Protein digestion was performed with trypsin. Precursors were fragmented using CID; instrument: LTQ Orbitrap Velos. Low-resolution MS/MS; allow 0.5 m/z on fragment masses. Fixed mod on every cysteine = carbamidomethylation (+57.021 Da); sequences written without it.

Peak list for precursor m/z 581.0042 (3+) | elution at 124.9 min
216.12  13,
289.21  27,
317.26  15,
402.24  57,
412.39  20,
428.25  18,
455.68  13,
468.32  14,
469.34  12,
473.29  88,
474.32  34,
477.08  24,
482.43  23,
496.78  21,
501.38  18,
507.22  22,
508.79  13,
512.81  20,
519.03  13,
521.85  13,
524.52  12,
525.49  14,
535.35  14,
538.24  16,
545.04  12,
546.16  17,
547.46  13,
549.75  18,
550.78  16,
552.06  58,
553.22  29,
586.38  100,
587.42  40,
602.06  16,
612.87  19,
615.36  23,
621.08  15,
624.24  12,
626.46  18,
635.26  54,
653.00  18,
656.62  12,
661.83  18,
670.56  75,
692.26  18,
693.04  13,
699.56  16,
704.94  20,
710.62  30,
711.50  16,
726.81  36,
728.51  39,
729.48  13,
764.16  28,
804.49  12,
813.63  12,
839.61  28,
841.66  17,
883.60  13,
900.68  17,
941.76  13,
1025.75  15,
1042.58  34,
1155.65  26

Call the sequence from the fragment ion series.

The precursor is at m/z 581.0042, its charge is 3+, and its neutral mass is 1739.991 Da.

y fragments, read from the C-terminus, starting with one water and one proton (19.018):
y2 289.21: +270.19 = a gap that could be N + R
y3 402.24: +113.03 = L/I
y4 473.29: +71.05 = A
y5 586.38: +113.09 = L/I
y6 699.56: +113.18 = L/I
y7 813.63: +114.07 = N
y8 900.68: +87.05 = S
Last y ion to whole peptide (MH+): 840.32 = a stretch of undetermined residues

b series, N-terminal residue first, counted from a proton (1.007):
b2 216.12: +215.11 = a gap that could be K/Q + S, or N + T
b3 317.26: +101.14 = T
b5 501.38: +184.12 = a gap that could be A + L/I, or P + S
b6 615.36: +113.98 = N
b7 728.51: +113.15 = L/I
b? 1042.58: +314.07 = a gap that could be K/Q + W
b? 1155.65: +113.07 = L/I

From b 728.51, y 900.68 and the neutral mass: 112.82 = L/I

From these steps alone: <215.11>T<184.12>NLLSNLLAL<270.19>. Each L may be isoleucine.

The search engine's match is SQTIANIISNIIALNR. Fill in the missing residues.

215.11 Da is SQ, whose residues add up to 215.091.
184.12 Da is IA, whose residues add up to 184.121.
270.19 Da is NR, whose residues add up to 270.144.
The whole peptide comes to 1739.989 Da, against 1739.991 measured.

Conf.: 0.99
Labelled peaks:
- y2, 289.21
- y3, 402.24
- y4, 473.29
- y5, 586.38
- y6, 699.56
- y7, 813.63
- y8, 900.68
- y11²⁺, 621.08
- y12²⁺, 656.62
- b2, 216.12
- b3, 317.26
- b5, 501.38
- b6, 615.36
- b7, 728.51
- b10, 1042.58
- b10²⁺, 521.85
- b11, 1155.65
- b12²⁺, 635.26
- b13²⁺, 670.56
- b14²⁺, 726.81
- b10-H2O²⁺, 512.81
- y4+i, 474.32
- y5+i, 587.42
- b7+i, 729.48